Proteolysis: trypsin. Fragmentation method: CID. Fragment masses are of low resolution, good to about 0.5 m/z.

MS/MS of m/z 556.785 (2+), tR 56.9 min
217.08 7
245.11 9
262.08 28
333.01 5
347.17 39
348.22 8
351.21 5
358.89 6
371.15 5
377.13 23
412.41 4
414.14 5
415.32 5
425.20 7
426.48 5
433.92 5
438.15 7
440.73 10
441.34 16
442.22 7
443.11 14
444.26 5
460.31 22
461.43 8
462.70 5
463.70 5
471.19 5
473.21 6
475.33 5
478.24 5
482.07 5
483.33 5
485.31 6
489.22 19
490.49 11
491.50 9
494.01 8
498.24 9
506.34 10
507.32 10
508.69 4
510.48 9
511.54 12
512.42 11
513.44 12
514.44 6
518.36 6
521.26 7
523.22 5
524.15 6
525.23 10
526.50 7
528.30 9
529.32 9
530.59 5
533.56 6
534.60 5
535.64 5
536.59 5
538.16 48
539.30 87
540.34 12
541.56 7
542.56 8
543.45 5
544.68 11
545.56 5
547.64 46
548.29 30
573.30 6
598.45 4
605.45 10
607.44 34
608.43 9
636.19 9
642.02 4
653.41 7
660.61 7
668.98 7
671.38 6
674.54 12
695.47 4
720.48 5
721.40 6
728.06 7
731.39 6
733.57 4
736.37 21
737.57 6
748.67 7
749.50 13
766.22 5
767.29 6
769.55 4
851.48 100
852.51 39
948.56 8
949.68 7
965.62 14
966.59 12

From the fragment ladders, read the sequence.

The precursor is at m/z 556.785, its charge is 2+, and its neutral mass is 1111.555 Da.

Take water plus a proton (19.018) as the start and read the y series from the C-terminus:
y 347.17: +328.15 = an unassigned stretch
y 460.31: +113.14 = L/I
y 607.44: +147.13 = F
y 736.37: +128.93 = E
y 851.48: +115.11 = D
y 965.62: +114.14 = N
Taking the last y ion from MH+ leaves 146.94 = F

Stepping through the b ions from the N-terminus, beginning from a proton (1.007):
b2 262.08: +261.07 = a gap that fits F + N, or M(+15.99) + N (order open)
b3 377.13: +115.05 = D

These steps get as far as FNDEFL<328.15>, leaving the gaps open. L is written for L/I.

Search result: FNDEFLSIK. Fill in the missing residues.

SIK weighs 328.211, for the gap of 328.15.
The peptide's calculated mass is 1111.555 Da.

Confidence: 0.99
Assigned peaks:
245.11  b2-NH3
262.08  b2
347.17  y3
377.13  b3
460.31  y4
461.43  y4 M+1
489.22  b4-NH3
547.64  precursor-H2O²⁺
607.44  y5
608.43  y5 M+1
636.19  b5-NH3
736.37  y6
851.48  y7
852.51  y7 M+1
965.62  y8